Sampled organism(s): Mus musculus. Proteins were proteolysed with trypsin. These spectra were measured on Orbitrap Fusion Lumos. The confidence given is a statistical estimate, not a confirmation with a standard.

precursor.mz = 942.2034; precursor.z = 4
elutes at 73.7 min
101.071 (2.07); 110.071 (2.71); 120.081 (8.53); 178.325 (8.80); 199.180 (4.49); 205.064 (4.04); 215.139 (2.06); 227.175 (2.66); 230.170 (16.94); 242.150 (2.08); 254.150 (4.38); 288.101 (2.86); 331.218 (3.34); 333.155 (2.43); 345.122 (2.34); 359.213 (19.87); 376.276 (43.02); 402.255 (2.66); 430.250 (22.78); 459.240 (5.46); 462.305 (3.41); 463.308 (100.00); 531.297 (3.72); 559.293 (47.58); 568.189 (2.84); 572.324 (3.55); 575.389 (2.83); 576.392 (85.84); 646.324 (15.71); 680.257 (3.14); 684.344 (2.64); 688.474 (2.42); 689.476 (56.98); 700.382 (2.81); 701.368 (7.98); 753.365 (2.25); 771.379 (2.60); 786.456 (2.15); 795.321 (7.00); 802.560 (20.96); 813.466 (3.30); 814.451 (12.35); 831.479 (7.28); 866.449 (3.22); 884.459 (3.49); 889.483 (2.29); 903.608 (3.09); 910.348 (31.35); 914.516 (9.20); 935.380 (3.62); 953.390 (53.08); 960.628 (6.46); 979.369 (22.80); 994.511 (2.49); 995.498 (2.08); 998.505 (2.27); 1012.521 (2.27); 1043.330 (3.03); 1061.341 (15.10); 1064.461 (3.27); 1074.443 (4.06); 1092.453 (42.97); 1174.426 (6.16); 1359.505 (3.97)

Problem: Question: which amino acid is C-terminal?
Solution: Lysine, symbol K.

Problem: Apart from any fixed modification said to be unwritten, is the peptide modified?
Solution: Yes, the peptide has a TMT 6/10/11-plex tag on the N-terminus, methylthio (MMTS) blocking on C5, trioxidation on C7, oxidation on M25 and a TMT 6/10/11-plex tag on K32.

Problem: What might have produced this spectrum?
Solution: [TMT6plex]-EAESC[Methylthio]DC[Trioxidation]LQGFQLTHSLGGGTGSGM[Oxidation]GTLLISK[TMT6plex]
Confidence: 0.85
Runners-up: [TMT6plex]-EAESC[Methylthio]DC[Trioxidation]LQGFQLTH[Oxidation]SLGGGTGSGMGTLLISK[TMT6plex] 0.05

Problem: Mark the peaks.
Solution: 101.071 -> imm. Q | 110.071 -> imm. H | 120.081 -> imm. F | 199.180 -> int. LL-CO | 205.064 -> int. GM[Oxidation] | 215.139 -> int. LT | 227.175 -> int. LL | 230.170 -> tag ion | 242.150 -> int. LQ | 331.218 -> a1 | 333.155 -> int. QGF | 359.213 -> b1 | 376.276 -> y1 | 402.255 -> a2 | 430.250 -> b2 | 463.308 -> y2 | 531.297 -> a3 | 559.293 -> b3 | 576.392 -> y3 | 646.324 -> b4 | 689.476 -> y4 | 795.321 -> b5 | 802.560 -> y5 | 903.608 -> y6 | 910.348 -> b6 | 960.628 -> y7 | 1043.330 -> b7-H2O | 1061.341 -> b7 | 1174.426 -> b8 | 1359.505 -> b10

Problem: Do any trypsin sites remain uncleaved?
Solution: The peptide contains none.